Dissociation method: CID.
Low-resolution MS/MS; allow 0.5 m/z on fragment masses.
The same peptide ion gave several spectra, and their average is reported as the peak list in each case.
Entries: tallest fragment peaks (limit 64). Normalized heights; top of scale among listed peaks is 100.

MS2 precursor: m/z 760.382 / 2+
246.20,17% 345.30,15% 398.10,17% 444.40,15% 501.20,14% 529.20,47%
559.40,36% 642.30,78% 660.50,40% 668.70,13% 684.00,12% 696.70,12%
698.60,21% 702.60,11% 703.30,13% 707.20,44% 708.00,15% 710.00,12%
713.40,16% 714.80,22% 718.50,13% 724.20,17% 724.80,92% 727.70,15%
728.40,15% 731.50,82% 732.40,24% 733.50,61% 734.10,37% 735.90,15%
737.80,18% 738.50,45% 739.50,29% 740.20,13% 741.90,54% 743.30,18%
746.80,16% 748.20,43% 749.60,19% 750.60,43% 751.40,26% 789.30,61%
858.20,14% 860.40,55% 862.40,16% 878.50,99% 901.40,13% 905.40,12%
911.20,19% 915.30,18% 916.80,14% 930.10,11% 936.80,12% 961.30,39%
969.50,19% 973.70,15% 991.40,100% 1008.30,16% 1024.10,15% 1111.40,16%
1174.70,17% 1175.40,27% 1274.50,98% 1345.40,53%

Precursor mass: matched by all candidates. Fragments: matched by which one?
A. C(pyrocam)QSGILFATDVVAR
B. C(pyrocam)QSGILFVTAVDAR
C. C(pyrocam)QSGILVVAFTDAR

The answer is A, C(pyrocam)QSGILFATDVVAR. Ion matches (b and y): 16 for A, 9 for B and 8 for C.

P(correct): 99%
Fragment assignments:
246.20	y2
345.30	y3
444.40	y4
559.40	y5
660.50	y6
731.50	y7
878.50	y8
991.40	y9
529.20	b5
642.30	b6
789.30	b7
860.40	b8
961.30	b9
1175.40	b11
1274.50	b12
1345.40	b13
713.40	y7-H2O
398.10	b4-H2O
501.20	a5
732.40	y7 isotope